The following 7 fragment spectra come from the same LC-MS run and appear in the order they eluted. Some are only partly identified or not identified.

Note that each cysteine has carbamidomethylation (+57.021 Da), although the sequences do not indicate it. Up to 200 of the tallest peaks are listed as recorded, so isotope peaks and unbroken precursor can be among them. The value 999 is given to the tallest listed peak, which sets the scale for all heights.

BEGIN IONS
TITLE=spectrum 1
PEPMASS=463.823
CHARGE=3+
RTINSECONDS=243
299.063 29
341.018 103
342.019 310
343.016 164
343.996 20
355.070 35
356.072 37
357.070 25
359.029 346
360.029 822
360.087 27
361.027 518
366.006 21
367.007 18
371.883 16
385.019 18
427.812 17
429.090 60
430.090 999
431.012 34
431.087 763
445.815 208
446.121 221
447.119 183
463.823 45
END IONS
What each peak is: no ion series assigned
Top candidate: unknown

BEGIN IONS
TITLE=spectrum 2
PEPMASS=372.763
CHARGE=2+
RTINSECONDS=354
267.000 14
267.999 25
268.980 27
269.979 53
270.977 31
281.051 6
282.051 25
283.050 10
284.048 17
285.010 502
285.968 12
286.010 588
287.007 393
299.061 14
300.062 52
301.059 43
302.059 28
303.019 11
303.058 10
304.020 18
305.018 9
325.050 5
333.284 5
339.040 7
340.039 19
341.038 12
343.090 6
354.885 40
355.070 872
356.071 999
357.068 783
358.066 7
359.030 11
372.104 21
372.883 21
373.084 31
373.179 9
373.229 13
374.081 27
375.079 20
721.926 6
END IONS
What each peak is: no ion series assigned
Top candidate: no confident match

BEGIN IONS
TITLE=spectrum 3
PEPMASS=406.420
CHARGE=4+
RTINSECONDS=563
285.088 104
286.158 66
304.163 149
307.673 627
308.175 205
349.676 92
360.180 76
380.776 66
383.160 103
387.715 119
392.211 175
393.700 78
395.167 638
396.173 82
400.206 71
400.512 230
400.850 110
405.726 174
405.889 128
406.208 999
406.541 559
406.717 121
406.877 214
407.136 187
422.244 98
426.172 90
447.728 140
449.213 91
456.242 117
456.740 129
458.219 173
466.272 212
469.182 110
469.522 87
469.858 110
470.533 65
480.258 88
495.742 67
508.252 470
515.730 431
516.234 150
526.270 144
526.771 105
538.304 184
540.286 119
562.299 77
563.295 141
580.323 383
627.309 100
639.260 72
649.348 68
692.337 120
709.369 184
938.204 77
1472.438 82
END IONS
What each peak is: no ion series assigned
Top candidate: no confident match

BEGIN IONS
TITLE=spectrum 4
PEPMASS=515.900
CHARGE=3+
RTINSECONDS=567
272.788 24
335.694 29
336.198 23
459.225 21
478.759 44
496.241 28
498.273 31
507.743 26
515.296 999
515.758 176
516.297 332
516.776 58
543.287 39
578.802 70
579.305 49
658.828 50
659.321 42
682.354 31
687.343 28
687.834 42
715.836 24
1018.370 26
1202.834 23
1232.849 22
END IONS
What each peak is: y7++ = 478.759, y8++ = 543.287, y9++ = 578.802, y12++ = 715.836, y9++ isotope = 579.305
Top candidate: DGGCAEYRVEHPR
Confidence in the match: 0.90

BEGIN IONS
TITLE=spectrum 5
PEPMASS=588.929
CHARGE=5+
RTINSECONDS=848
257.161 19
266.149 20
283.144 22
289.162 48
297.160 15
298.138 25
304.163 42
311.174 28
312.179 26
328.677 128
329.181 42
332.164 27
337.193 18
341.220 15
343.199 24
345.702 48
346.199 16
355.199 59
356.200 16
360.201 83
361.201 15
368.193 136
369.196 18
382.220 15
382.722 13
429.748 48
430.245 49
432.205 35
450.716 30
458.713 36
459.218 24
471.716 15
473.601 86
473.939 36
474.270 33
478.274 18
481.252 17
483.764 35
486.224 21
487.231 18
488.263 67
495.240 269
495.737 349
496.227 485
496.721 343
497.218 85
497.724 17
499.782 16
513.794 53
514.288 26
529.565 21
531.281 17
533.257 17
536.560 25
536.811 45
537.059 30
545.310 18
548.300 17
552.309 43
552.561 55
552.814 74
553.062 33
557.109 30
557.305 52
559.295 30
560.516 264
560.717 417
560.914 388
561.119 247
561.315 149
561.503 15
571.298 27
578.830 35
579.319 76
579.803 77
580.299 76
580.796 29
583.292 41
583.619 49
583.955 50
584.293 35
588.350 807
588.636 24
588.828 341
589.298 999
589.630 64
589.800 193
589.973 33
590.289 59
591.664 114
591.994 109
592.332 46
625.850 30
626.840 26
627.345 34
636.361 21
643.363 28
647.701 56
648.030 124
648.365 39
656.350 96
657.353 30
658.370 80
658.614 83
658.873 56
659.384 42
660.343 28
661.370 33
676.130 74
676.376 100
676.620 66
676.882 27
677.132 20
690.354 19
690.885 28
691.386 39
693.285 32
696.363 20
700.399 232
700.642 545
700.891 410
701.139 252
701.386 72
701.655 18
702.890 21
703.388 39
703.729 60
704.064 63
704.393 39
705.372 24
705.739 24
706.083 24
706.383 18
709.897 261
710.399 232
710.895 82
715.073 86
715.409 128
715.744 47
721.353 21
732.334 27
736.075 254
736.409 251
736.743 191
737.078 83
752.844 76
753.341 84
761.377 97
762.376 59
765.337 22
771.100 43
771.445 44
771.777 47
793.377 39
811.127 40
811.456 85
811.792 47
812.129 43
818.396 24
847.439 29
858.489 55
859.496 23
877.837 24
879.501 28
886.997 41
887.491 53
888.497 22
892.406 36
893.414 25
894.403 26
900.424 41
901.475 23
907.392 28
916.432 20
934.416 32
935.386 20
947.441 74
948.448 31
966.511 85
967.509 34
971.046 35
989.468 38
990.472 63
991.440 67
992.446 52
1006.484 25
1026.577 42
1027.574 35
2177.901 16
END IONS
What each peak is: no ion series assigned
Top candidate: no reliable match

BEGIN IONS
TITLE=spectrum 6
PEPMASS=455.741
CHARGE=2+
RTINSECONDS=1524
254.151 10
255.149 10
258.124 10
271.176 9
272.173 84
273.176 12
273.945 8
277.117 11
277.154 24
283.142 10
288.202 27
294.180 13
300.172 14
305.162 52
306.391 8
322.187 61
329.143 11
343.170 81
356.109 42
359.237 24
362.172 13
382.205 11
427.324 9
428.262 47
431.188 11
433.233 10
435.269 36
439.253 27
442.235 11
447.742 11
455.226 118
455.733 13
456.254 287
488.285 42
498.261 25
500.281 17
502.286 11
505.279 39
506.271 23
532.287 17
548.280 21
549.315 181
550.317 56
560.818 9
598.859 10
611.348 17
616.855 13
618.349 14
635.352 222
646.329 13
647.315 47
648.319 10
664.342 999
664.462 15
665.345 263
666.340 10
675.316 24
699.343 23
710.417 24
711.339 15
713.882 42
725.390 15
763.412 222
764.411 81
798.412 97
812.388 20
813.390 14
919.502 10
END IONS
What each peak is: no ion series assigned
Top candidate: not identified

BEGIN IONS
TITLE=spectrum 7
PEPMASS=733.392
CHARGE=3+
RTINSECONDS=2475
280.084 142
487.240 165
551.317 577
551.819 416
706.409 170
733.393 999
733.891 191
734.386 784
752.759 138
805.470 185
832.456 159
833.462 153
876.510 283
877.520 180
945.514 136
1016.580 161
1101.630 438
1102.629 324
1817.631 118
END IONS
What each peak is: y5 = 706.409, y6 = 805.470, y7 = 876.510, y9 = 1101.630, y9++ = 551.317, y9++ isotope = 551.819, y7 isotope = 877.520, y9 isotope = 1102.629
Top candidate: AVEWLTASPAAPQAVFWVVR
Confidence in the match: 0.60

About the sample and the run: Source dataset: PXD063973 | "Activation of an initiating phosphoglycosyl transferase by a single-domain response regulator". Organism: Myxococcus xanthus DK 1622. Sample conditions: strain: DK1622 background; material: cells. The digest was prepared with trypsin. Fragment spectra were generated by HCD and measured on Orbitrap Exploris 480.